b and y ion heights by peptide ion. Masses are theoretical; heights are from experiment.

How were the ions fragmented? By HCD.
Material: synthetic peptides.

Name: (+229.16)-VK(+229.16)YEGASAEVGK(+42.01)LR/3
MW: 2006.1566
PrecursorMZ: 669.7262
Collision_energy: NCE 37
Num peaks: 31
175.119 72 y(1)
288.203 9 y(2)
329.239 36 b(1)
343.752 24 b(2) 2+
425.284 21 b(3) 2+
458.309 5 y(3)
489.805 70 b(4) 2+
515.330 30 y(4)
518.316 39 b(5) 2+
553.834 37 b(6) 2+
597.350 43 b(7) 2+
614.398 56 y(5)
632.869 41 b(8) 2+
686.497 5 b(2)
697.390 100 b(9) 2+
743.441 24 y(6)
746.924 32 b(10) 2+
775.435 21 b(11) 2+
814.478 22 y(7)
839.970 38 y(13) 2+
860.488 12 b(12) 2+
901.510 29 y(8)
917.030 16 b(13) 2+
972.547 9 y(9)
978.602 4 b(4)
1029.569 47 y(10)
1035.624 4 b(5)
1106.661 4 b(6)
1158.611 15 y(11)
1321.675 16 y(12)
1393.773 6 b(9)

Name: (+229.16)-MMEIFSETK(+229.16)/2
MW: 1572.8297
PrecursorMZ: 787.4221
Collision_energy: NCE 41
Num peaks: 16
361.211 65 b(1)
376.276 29 y(1)
477.323 31 y(2)
492.251 39 b(2)
606.366 10 y(3)
621.294 100 b(3)
693.398 21 y(4)
734.378 30 b(4)
840.466 17 y(5)
881.446 12 b(5)
953.551 6 y(6)
968.478 6 b(6)
1082.593 3 y(7)
1097.521 4 b(7)
1198.569 1 b(8)
1213.634 3 y(8)

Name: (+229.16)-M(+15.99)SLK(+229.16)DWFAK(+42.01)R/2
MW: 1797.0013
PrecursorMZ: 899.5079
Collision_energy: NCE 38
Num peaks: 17
175.119 48 y(1)
345.224 6 y(2)
377.206 4 b(1)
416.262 7 y(3)
464.238 1 b(2)
525.307 2 b(5) 2+
563.330 9 y(4)
618.347 2 b(6) 2+
667.893 10 y(8) 2+
711.409 7 y(9) 2+
727.399 2 b(8) 2+
749.409 100 y(5)
864.436 7 y(6)
1049.607 3 b(5)
1221.694 3 y(7)
1334.778 3 y(8)
1421.810 7 y(9)

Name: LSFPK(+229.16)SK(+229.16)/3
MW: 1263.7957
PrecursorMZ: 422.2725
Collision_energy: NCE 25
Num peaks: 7
201.123 5 b(2)
376.276 2 y(1)
410.786 9 y(3) 2+
459.313 100 y(4) 2+
463.308 6 y(2)
532.847 23 y(5) 2+
576.363 27 y(6) 2+